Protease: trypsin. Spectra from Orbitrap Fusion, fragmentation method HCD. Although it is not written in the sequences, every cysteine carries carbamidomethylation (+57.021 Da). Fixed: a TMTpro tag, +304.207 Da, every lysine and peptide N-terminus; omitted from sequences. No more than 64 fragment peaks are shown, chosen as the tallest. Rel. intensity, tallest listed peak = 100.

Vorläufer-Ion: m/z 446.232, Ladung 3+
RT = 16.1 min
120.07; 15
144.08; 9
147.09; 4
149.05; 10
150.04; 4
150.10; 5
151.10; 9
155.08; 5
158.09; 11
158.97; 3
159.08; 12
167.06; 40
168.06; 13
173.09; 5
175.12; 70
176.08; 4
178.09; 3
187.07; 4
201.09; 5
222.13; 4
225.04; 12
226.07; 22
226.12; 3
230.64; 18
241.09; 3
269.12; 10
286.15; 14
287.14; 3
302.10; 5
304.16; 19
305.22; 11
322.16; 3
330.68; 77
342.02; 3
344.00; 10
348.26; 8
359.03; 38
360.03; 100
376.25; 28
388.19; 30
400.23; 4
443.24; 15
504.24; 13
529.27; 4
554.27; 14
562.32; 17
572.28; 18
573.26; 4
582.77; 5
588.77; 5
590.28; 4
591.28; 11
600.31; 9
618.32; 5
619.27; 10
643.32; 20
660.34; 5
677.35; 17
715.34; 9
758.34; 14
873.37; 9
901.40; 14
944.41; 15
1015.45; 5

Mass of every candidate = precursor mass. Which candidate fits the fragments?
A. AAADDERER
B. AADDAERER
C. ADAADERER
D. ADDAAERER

B
Tally of matched b and y ions: 4 for A, 9 for B, 6 for C and 7 for D.

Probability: 99%
Fragment ions:
158.09 y_1-17
159.08 internal AD-28
173.09 internal AE-28
175.12 y_1
187.07 internal AD
201.09 internal AE
230.64 y_3^2
286.15 y_2-18
287.14 y_2-17
302.10 internal ADD
304.16 y_2
305.22 tag ion
322.16 y_5-17^2
330.68 y_5^2
348.26 a_1
376.25 b_1
388.19 y_6^2
443.24 y_3-17
562.32 b_3
572.28 y_4-17
643.32 y_5-17
660.34 y_5
677.35 b_4
758.34 y_6-17
873.37 y_7-17
944.41 y_8-17